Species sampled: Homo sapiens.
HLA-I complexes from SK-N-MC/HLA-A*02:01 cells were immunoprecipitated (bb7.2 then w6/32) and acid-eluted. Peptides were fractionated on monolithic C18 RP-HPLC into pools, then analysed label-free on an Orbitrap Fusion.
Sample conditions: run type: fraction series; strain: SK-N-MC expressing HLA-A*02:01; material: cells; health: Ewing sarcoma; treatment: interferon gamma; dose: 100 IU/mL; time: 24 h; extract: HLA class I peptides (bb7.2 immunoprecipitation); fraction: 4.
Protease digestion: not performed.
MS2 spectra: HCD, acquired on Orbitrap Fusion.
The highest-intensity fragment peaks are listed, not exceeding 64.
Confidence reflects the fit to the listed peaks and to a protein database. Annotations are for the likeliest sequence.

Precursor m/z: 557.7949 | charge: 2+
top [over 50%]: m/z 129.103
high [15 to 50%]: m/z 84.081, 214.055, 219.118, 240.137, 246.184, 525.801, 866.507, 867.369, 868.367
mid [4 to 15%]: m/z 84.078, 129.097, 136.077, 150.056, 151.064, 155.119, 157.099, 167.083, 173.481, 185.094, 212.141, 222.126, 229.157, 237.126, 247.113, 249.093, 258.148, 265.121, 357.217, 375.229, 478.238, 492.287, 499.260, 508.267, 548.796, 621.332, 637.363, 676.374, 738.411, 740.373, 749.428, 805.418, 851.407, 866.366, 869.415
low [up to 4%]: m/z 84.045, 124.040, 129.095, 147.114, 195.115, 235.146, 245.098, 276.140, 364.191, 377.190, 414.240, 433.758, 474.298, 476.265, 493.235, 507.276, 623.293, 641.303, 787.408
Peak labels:
mz,ion
246.184,y2
375.229,y3
474.298,y4
637.363,y5
738.411,y6
866.507,y7
433.758,y7++
507.276,y8++
249.093,b2
377.190,b3
478.238,b4
641.303,b5
740.373,b6
869.415,b7
499.260,b8++
229.157,y2-NH3
357.217,y3-H2O
185.094,b2-CH4SO
414.240,b4-CH4SO
623.293,b5-H2O
676.374,b6-CH4SO
805.418,b7-CH4SO
851.407,b7-H2O
525.801,precursor-CH4SO++
548.796,precursor-H2O++
364.191,int. TYV
492.287,int. KTYV
493.235,int. TYVE
84.045,immonium E-H2O
84.081,immonium K-NH3
136.077,immonium Y
Candidate sequences: {"TM[Oxidation]KTYVEKV": "99%"}
Mods: oxidation on M2 | Formula: C49H83N11O16S | Cleavages seen: 8 of 8 | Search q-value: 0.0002 | Organism: Homo sapiens